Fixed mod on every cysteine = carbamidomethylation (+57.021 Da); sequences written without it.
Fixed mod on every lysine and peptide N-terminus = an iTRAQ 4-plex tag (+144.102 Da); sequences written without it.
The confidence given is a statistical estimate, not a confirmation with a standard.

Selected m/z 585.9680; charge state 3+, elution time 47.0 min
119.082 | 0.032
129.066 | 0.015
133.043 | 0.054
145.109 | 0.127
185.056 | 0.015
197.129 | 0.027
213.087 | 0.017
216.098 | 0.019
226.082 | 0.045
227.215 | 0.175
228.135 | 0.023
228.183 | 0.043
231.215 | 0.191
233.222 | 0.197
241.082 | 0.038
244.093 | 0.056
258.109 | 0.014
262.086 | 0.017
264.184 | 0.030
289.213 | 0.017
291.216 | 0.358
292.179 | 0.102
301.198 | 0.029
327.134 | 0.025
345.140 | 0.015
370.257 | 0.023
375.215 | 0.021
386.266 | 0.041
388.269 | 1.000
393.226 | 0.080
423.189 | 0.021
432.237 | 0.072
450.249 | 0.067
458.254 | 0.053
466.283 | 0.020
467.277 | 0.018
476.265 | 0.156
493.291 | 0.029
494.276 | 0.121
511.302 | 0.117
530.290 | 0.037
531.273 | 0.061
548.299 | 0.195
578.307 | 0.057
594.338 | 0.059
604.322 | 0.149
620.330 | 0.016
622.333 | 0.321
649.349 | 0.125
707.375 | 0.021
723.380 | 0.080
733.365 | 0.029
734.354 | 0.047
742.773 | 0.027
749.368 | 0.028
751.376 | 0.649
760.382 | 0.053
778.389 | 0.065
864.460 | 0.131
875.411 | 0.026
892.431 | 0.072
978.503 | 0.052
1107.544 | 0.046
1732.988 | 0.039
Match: FTTQELNETCPK (confident)
PTMs: only the fixed ones; Calculated mass: 1754.8753 Da; Mass error: +3.9 ppm; Intensity explained: 76%; Cleavages seen: 11 of 11; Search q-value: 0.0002; Measured neutral mass: 1754.882 Da; Order not fixed by the main ion series: none
Interpreted peaks: 291.216 is y1 | 388.269 is y2 | 548.299 is y3 | 649.349 is y4 | 778.389 is y5 | 892.431 is y6 | 292.179 is b1 | 393.226 is b2 | 494.276 is b3 | 622.333 is b4 | 751.376 is b5 | 864.460 is b6 | 978.503 is b7 | 1107.544 is b8 | 370.257 is y2-H2O | 530.290 is y3-H2O | 531.273 is y3-NH3 | 760.382 is y5-H2O | 875.411 is y6-NH3 | 375.215 is b2-H2O | 476.265 is b3-H2O | 604.322 is b4-H2O | 733.365 is b5-H2O | 734.354 is b5-NH3 | 264.184 is a1 | 466.283 is a3 | 594.338 is a4 | 723.380 is a5 | 216.098 is internal NE-CO | 226.082 is internal NE-H2O | 228.135 is internal LN | 244.093 is internal NE | 258.109 is internal QE | 262.086 is internal TC | 345.140 is internal NET | 133.043 is Imm-C(cam) | 145.109 is cleaved tag

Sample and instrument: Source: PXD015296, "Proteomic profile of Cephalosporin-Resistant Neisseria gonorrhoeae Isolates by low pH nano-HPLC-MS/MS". Sampled organism(s): Neisseria gonorrhoeae. Recorded for this sample: material: cells; medium: GC agar; time: 20 h growth; extract: whole-cell lysate, tryptic peptides; itraq channels: reference strain ATCC 49226 (114) and three cephalosporin-resistant clinical isolates (115, 116, 117). The protease here was trypsin. What were the spectra measured on? Q Exactive.